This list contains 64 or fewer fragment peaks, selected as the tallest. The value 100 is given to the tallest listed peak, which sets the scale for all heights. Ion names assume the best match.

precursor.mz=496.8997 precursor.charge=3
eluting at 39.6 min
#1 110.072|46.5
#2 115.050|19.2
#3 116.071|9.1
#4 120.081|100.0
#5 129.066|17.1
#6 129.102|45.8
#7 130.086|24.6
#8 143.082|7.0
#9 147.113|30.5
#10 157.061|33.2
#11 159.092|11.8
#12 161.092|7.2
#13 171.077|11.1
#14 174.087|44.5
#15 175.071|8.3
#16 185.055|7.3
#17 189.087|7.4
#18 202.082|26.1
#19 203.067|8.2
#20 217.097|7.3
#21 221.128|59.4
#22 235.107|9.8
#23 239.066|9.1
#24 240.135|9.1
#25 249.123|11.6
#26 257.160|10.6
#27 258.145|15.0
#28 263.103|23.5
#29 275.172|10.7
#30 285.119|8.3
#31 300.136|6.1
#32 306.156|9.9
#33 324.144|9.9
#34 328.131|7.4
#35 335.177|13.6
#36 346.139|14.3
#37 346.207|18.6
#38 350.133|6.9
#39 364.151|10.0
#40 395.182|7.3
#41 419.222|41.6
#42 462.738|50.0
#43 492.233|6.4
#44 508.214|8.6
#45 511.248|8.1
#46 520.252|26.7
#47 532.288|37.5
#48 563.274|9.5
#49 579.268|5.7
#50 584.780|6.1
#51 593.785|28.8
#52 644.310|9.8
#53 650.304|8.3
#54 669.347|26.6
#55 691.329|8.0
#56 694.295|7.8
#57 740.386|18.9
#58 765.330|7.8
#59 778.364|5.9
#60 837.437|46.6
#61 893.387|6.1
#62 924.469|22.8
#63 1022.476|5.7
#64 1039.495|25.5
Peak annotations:
* 147.113 = y1 +K
* 275.172 = y2 +Q
* 346.207 = y3 +A
* 532.288 = y4 +W
* 669.347 = y5 +H
* 335.177 = y5++
* 740.386 = y6 +A
* 837.437 = y7 +P
* 419.222 = y7++
* 924.469 = y8 +S
* 462.738 = y8++
* 1039.495 = y9 +D
* 520.252 = y9++
* 593.785 = y10++ +F
* 644.310 = y11++ +T
* 202.082 = b2 +NS
* 129.102 = y1-H2O
* 130.086 = y1-NH3
* 257.160 = y2-H2O
* 258.145 = y2-NH3
* 1022.476 = y9-NH3
* 511.248 = y9-H2O++
* 584.780 = y10-H2O++
* 185.055 = b2-NH3
* 285.119 = b3-H2O
* 174.087 = a2
* 161.092 = int. ST-CO
* 171.077 = int. ST-H2O
* 175.071 = int. DS-CO
* 189.087 = int. ST
* 203.067 = int. DS
* 221.128 = int. TF-CO
* 235.107 = int. FD-CO
* 249.123 = int. TF
* 263.103 = int. FD
* 306.156 = int. PAH
* 324.144 = int. HW
* 346.139 = int. TFD-H2O
* 350.133 = int. FDS
* 364.151 = int. TFD
* 395.182 = int. AHW
* 492.233 = int. PAHW
* 563.274 = int. PAHWA
* 691.329 = int. PAHWAQ
* 110.072 = Imm-H
* 120.081 = Imm-F
* 159.092 = Imm-W
First choice: NSTFDSPAHWAQK (prob. 0.99)
Modifications: none
Calculated monoisotopic mass: 1487.6793 Da
Matched intensity: 85%
From protein: Epidermal growth factor receptor (EGFR, P00533)
Position in protein: 1148-1160
Organism: Homo sapiens
Observed mass: 1487.677 Da
Residues whose order the peaks leave open: N1-S2

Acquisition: Biological source: Homo sapiens. Sample conditions: material: cells; treatment: EGF; extract: EGFR immunoprecipitate; method: AP-MS, Q Exactive. Frag. method: HCD.